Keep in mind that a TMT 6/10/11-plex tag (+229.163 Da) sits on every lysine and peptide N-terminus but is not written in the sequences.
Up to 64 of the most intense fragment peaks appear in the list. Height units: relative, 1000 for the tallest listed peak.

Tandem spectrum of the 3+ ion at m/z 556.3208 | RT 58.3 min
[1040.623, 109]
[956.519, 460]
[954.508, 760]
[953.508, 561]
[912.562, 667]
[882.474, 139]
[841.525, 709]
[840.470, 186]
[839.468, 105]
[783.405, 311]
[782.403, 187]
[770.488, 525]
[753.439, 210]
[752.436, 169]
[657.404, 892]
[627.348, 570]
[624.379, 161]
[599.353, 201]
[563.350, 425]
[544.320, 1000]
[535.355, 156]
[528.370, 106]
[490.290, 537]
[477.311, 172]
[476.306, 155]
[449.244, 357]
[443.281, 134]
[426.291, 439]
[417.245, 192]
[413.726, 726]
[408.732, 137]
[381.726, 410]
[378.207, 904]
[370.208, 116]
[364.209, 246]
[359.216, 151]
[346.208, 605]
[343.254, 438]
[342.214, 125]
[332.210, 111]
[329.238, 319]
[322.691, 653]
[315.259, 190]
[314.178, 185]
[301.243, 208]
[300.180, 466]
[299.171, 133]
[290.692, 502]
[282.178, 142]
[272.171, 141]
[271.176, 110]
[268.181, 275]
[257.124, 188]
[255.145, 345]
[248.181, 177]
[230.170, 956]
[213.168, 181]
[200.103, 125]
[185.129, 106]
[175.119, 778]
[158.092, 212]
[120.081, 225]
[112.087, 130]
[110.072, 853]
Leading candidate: LM[+15.9949]HQAALLGQALR
Match probability: 0.99
Could also be: none
Modifications: oxidation on M2; Chemical formula: C70[13C]4H128N21[15N]O19S; Monoisotopic mass: 1665.9551 Da; Matched intensity: 57%; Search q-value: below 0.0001; Neutral mass: 1665.941 Da; Order taken from the database: G9-L12
Interpreted peaks:
y5: 544.320
tag ion: 230.170
b4 2+: 378.207
y6: 657.404
imm(H): 110.072
y1: 175.119
b5 2+: 413.726
y8: 841.525
y9: 912.562
b3: 627.348
b2: 490.290
y7: 770.488
b2-CH4SO: 426.291
b1: 343.254
b3-CH4SO: 563.350
b6 2+: 449.244
y1-NH3: 158.092
a3: 599.353
a1: 315.259
GQA internal: 257.124
b3 2+: 314.178
LGQ internal: 299.171
imm(R-NH3): 112.087
y3-NH3: 342.214
QA internal: 200.103
LGQA internal: 370.208
y2-NH3: 271.176
y10: 1040.623
AL internal: 185.129

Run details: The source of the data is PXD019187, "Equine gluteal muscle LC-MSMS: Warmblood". The sample was taken from Equus caballus. Conditions of this sample: strain: Warmblood; material: gluteus medius muscle; mixed groups: myofibrillar myopathy and control horses in one TMT10 set; extract: RIPA buffer protein extract, tryptic peptides. Protease for the digest: trypsin. Run on Q Exactive HF.